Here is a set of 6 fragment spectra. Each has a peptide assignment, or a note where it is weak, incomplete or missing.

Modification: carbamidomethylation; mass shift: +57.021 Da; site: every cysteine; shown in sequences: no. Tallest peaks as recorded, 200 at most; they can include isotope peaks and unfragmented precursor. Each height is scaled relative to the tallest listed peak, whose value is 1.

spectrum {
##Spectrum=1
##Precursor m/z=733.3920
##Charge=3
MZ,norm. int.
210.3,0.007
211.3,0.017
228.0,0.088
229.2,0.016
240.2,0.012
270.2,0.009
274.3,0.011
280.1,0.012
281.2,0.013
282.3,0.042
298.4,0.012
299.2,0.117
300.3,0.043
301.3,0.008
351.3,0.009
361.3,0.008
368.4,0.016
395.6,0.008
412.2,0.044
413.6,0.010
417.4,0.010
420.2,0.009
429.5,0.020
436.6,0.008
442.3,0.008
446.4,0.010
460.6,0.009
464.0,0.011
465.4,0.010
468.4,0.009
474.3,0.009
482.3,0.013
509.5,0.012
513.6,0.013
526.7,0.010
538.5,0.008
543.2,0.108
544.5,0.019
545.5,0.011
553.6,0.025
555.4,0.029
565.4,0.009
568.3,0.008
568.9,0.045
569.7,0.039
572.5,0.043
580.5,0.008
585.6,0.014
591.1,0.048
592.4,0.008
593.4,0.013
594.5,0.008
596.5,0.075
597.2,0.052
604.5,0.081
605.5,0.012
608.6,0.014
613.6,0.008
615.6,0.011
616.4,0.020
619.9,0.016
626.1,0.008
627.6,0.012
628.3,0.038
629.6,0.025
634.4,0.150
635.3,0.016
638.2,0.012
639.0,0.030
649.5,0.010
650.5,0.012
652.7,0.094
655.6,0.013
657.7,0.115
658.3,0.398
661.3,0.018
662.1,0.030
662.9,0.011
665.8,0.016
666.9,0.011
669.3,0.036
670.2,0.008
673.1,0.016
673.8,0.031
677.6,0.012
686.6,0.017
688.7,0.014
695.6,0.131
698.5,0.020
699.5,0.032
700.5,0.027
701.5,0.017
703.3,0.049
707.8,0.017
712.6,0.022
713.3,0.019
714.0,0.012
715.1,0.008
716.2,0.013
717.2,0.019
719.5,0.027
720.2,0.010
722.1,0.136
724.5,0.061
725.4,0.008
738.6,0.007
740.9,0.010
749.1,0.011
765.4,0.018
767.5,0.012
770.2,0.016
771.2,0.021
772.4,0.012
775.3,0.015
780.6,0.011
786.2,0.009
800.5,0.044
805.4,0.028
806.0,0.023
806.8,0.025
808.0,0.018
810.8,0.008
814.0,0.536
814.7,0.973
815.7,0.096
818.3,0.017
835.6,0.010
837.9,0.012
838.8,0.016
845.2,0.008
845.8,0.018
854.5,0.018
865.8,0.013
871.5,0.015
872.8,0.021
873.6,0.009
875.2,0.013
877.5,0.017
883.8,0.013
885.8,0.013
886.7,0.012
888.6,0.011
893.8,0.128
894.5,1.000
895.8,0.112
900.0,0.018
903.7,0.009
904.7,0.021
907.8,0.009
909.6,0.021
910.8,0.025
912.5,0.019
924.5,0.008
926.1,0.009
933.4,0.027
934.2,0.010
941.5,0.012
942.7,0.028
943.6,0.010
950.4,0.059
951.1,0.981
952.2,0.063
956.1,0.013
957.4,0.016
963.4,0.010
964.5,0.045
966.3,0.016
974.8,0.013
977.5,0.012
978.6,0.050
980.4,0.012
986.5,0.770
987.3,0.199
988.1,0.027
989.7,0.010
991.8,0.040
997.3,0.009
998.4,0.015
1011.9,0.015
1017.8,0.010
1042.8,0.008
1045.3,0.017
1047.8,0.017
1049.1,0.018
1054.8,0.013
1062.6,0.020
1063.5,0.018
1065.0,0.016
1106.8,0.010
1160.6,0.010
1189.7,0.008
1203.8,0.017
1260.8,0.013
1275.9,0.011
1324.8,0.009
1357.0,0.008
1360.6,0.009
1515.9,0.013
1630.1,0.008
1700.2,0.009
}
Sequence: no confident match
Observed mass: 2197.154 Da

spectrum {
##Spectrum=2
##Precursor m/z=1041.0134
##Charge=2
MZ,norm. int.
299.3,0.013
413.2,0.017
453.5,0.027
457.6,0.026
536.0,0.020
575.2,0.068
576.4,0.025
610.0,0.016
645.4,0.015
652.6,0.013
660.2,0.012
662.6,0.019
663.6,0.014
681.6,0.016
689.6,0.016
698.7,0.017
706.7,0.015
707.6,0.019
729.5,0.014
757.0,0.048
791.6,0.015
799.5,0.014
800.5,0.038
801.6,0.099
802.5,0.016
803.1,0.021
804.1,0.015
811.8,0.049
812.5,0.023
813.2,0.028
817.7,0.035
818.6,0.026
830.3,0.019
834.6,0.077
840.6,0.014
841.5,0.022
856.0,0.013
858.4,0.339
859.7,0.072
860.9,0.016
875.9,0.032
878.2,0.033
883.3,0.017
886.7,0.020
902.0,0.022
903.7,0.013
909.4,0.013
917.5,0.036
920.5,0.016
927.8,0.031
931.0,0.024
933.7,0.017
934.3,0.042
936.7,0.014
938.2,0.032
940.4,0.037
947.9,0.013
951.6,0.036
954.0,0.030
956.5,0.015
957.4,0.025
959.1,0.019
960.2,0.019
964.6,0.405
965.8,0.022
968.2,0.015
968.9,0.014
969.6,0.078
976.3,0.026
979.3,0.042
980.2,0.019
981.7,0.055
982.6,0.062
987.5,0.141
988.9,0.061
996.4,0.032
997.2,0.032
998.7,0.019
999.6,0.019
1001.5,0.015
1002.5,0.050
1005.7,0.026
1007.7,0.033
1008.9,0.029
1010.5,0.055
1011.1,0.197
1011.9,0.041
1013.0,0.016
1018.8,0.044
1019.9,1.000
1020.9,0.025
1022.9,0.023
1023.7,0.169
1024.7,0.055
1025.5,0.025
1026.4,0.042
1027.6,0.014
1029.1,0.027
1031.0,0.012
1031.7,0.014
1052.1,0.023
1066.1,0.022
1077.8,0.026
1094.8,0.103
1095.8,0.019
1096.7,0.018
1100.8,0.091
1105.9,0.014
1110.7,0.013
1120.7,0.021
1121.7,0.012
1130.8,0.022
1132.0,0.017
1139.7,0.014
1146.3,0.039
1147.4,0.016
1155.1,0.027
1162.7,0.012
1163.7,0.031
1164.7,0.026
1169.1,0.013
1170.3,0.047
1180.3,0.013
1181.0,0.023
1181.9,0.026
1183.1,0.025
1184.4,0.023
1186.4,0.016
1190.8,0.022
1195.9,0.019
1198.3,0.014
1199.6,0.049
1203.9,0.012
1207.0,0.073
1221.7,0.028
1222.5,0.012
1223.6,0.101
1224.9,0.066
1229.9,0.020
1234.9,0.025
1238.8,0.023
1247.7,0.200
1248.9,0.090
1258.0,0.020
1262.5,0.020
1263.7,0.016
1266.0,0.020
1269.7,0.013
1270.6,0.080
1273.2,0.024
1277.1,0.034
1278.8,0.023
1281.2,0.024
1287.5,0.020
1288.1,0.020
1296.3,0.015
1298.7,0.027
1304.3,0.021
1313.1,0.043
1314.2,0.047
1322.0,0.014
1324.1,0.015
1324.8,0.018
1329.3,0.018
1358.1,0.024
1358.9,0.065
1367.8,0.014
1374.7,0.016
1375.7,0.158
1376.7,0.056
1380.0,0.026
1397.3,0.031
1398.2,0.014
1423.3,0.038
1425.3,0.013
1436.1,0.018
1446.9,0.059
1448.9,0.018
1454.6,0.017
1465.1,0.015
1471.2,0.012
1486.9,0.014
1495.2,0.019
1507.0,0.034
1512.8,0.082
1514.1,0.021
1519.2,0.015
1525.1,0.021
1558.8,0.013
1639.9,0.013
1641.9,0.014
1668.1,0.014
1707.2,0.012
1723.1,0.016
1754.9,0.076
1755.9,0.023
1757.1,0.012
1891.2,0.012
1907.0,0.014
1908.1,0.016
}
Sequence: [Acetyl]-GILN[Deamidated]QHQFLEGPEGTGNAR
Conf.: 0.70
Other possibilities: [Acetyl]-GILNQ[Deamidated]HQFLEGPEGTGNAR 0.20
Protein match: Integrin alpha-2 (Itga2, Q62469)
Position in protein: 532-550
Protein's organism: Mus musculus
Observed mass: 2080.012 Da
Fragment annotation for the first candidate:
- 964.6: b8-NH3
- 858.4: y9
- 1247.7: y12
- 1375.7: y13
- 987.5: y10
- 1094.8: b9
- 1223.6: b10
- 801.6: y8
- 1100.8: y11
- 1248.9: y12 isotope
- 1512.8: y14
- 969.6: y10-H2O
- 834.6: b7
- 575.2: y6
- 1376.7: y13 isotope
- 981.7: b8
- 1507.0: b13
- 841.5: y9-NH3
- 1095.8: b9 isotope
- 802.5: y8 isotope

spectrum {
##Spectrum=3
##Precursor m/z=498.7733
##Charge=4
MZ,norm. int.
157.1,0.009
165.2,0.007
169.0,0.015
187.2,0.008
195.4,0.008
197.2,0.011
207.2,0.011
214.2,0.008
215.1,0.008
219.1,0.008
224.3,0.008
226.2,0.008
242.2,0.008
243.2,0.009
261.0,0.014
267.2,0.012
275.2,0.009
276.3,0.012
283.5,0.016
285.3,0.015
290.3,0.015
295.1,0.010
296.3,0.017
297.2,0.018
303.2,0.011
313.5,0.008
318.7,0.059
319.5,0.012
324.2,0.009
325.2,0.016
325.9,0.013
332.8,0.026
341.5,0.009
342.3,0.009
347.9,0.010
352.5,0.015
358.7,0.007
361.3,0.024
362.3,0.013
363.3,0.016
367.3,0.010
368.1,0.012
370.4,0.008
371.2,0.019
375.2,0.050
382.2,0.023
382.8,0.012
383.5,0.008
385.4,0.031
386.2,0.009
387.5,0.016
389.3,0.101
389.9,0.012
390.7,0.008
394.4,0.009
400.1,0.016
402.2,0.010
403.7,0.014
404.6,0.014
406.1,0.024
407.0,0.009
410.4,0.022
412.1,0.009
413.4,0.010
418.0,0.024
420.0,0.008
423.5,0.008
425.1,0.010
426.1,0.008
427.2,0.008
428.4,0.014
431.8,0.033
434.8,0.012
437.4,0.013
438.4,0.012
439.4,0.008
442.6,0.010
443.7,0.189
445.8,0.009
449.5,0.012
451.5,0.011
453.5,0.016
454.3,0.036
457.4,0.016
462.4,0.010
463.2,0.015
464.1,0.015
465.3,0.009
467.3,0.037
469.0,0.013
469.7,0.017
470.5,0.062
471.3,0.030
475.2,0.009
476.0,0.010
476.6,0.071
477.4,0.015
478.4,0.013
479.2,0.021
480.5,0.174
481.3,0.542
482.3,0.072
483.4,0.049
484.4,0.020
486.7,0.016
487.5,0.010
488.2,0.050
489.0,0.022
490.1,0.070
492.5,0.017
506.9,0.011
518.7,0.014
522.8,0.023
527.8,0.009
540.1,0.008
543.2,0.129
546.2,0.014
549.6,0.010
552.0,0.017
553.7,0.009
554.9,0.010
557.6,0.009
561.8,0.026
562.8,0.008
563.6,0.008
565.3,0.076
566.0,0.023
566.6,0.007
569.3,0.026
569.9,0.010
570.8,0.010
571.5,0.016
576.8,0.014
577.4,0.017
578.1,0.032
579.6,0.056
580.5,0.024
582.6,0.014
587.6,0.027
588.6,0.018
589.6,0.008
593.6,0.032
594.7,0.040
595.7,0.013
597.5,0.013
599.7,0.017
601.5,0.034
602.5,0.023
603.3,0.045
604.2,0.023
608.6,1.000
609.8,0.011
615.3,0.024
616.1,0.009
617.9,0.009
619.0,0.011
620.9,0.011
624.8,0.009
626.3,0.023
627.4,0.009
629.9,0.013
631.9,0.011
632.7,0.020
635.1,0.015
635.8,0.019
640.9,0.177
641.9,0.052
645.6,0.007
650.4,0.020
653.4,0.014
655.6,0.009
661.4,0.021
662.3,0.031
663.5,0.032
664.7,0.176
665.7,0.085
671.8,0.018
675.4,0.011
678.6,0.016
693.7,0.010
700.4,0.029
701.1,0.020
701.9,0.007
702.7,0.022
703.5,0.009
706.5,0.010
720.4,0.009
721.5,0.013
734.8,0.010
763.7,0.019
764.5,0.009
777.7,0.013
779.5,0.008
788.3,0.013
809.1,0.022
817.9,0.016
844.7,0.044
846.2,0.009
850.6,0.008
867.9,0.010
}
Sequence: no reliable match
Observed mass: 1991.064 Da

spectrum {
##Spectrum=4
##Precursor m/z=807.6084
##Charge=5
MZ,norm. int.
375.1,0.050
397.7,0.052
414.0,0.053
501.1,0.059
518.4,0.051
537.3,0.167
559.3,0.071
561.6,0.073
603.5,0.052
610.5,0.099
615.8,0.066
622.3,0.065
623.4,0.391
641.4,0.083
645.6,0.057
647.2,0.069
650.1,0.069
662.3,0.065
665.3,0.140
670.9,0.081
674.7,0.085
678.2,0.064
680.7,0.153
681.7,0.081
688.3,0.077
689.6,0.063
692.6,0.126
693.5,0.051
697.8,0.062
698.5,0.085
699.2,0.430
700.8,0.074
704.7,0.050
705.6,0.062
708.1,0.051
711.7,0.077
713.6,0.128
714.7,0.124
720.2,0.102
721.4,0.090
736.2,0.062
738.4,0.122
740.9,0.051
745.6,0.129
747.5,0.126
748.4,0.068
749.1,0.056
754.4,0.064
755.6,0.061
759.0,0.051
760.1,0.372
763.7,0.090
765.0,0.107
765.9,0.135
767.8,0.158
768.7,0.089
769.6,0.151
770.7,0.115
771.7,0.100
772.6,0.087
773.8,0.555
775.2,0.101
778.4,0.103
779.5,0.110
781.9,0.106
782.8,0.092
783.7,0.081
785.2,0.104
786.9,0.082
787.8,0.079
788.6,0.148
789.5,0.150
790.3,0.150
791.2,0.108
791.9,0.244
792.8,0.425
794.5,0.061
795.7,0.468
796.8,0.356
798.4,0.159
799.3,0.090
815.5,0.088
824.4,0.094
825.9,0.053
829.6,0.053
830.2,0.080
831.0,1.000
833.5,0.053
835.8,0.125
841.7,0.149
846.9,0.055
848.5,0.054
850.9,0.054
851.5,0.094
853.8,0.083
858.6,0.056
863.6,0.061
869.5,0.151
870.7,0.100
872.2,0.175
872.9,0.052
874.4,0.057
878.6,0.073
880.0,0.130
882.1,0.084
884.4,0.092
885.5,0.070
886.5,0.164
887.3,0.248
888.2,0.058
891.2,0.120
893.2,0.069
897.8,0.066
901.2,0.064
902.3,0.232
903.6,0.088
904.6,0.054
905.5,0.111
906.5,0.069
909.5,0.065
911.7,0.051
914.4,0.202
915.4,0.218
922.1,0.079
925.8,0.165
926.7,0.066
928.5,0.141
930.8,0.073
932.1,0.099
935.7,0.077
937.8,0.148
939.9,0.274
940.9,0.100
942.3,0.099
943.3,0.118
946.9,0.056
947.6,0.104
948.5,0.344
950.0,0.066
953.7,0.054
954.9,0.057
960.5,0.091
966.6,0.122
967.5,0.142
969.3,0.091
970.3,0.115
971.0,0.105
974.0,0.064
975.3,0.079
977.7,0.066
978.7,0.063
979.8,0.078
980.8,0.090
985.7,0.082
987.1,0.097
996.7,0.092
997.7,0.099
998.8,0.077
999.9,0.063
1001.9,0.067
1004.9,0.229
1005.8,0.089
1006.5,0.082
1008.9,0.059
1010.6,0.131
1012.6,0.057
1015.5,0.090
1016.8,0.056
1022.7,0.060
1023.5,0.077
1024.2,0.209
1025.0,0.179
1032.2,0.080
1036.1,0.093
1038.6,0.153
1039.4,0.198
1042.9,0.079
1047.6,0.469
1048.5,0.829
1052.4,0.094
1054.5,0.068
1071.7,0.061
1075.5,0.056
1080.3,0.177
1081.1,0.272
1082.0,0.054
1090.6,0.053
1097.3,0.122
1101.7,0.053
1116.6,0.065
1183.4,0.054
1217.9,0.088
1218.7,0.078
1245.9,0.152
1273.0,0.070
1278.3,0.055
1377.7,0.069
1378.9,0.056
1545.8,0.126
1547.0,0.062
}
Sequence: no peptide assigned
Observed mass: 4033.006 Da

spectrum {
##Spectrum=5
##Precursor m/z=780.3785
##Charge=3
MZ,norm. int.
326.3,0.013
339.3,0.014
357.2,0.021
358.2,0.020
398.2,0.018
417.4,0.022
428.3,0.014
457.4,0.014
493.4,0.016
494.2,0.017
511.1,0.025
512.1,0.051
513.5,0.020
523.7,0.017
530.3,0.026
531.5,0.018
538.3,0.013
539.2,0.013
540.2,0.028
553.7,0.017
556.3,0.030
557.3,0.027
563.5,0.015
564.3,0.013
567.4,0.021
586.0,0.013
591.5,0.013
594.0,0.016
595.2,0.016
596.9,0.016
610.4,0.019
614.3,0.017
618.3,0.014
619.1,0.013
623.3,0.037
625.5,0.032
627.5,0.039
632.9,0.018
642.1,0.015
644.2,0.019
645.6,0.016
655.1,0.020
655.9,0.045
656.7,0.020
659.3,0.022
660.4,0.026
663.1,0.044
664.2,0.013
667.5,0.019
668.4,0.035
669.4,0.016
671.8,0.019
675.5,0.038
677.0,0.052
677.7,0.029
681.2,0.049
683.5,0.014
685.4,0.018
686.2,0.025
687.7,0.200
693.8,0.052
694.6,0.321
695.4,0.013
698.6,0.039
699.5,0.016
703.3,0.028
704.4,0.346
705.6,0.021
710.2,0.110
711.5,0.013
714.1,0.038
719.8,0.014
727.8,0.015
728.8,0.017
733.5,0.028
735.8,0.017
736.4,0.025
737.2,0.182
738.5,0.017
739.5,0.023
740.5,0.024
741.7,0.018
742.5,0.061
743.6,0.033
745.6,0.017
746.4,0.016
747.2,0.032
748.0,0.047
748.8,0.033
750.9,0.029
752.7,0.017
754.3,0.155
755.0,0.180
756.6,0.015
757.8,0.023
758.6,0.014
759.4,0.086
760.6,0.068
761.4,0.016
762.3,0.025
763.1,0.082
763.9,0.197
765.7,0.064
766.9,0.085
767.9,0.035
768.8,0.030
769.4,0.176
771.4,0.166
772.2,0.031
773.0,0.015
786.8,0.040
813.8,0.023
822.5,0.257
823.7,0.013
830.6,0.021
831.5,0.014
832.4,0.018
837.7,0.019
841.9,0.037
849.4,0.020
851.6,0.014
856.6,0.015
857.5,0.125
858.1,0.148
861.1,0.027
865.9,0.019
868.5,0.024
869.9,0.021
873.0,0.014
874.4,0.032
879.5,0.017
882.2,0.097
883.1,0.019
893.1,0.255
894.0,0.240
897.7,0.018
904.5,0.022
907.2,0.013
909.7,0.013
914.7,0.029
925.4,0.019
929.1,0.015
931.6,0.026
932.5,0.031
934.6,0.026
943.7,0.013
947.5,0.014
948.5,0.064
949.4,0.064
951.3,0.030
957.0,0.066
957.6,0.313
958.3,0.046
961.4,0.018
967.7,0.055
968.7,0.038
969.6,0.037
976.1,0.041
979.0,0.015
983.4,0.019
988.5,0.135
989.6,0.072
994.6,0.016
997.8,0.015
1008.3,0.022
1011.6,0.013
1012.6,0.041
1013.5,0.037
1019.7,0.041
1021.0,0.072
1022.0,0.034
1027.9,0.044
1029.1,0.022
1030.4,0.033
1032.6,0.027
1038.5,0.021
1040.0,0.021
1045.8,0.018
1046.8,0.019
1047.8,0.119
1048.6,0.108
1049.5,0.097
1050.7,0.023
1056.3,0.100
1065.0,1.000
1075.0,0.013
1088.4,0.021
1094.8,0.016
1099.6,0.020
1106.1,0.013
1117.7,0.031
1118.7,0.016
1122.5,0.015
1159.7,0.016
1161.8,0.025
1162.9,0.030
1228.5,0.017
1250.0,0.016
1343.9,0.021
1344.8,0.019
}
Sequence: no confident match
Observed mass: 2338.114 Da

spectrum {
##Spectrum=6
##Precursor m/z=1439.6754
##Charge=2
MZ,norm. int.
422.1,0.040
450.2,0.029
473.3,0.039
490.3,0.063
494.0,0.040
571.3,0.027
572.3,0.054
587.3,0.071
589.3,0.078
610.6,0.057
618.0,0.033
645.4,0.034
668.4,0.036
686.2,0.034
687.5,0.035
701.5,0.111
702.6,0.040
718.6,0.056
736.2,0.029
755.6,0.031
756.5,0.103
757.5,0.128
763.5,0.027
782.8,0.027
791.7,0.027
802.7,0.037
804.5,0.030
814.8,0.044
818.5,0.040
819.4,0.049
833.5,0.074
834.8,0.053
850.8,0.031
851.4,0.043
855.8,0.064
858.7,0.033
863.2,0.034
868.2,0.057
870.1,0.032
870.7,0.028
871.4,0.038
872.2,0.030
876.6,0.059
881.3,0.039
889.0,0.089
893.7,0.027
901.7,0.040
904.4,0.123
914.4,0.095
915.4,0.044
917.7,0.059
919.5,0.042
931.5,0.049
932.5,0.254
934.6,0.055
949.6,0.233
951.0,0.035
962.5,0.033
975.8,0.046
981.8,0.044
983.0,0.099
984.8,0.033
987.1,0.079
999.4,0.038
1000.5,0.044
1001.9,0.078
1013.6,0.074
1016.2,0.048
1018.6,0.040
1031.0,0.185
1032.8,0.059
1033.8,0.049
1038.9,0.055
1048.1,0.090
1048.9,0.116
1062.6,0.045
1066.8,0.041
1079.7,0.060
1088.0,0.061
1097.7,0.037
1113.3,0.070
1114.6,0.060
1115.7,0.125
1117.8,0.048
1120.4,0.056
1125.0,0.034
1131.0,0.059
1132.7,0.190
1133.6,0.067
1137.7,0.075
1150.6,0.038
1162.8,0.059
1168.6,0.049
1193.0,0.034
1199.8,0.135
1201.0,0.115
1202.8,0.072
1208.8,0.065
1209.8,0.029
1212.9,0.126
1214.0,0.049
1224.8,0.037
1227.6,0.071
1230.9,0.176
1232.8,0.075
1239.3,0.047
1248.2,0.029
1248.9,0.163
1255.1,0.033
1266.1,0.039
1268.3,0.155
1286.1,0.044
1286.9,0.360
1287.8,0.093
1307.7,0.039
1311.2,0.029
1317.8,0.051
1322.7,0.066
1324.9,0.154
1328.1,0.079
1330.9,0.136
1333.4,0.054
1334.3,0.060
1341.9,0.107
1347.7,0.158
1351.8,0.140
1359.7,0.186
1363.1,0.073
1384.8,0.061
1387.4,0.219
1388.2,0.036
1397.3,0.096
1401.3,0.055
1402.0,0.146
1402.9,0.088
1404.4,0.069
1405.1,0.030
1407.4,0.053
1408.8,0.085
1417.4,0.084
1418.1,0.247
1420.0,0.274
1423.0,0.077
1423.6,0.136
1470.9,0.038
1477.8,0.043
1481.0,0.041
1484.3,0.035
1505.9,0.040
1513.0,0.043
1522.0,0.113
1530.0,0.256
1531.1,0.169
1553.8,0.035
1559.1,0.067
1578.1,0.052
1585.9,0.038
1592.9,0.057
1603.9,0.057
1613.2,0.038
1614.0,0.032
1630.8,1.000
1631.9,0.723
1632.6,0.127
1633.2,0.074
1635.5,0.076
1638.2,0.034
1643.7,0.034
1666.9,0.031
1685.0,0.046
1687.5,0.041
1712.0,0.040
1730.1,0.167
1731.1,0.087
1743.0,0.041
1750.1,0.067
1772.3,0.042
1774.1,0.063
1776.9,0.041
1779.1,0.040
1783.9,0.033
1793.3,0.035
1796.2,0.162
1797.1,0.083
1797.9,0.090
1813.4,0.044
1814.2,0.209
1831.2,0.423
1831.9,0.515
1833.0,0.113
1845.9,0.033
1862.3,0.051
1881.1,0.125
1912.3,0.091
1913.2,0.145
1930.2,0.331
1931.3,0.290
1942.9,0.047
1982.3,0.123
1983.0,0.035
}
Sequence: unknown
Observed mass: 2877.336 Da

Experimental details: Source species: Mus musculus. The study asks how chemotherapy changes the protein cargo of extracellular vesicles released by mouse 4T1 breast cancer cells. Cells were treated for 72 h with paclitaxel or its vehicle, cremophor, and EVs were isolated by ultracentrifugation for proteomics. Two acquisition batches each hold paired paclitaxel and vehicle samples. Mass spectrometer: LTQ Orbitrap Elite. The fragment scans are low resolution (about ±0.5 m/z).